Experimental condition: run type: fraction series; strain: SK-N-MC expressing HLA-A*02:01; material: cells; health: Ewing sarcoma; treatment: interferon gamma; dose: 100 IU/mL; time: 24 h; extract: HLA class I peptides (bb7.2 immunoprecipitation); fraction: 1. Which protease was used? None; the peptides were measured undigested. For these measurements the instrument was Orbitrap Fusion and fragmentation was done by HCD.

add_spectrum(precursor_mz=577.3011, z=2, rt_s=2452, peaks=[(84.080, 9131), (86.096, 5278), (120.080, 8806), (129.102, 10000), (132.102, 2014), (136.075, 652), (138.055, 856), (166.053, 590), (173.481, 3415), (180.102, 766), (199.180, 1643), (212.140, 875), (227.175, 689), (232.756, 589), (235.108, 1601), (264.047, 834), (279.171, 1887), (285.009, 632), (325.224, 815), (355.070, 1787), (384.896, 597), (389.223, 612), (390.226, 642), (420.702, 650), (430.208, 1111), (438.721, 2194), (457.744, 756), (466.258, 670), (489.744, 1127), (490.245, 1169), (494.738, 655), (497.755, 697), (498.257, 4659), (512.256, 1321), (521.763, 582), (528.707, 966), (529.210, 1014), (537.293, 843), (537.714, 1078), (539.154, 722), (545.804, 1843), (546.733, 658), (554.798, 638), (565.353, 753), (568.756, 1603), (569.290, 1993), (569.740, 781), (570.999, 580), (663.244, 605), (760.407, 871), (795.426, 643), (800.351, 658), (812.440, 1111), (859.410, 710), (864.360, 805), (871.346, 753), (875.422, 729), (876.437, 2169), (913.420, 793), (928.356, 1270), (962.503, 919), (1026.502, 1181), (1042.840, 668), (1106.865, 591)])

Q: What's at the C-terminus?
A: Leucine or isoleucine, written L/I.

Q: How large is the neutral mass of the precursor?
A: 1152.588 Da, obtained as 2 × (m/z − 1.00728).

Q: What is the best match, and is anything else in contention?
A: KLM(+15.99)KENDFL
Match confidence: probable

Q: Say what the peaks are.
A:
84.080 Imm-K-NH3
86.096 Imm-L/I
120.080 Imm-F
132.102 y1
279.171 y2
325.224 b3-CH4SO
389.223 b3
760.407 b6
875.422 b7

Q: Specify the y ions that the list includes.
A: y1 and y2.

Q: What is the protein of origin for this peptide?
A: Centlein (CNTLN, Q9NXG0), residues 717 to 725.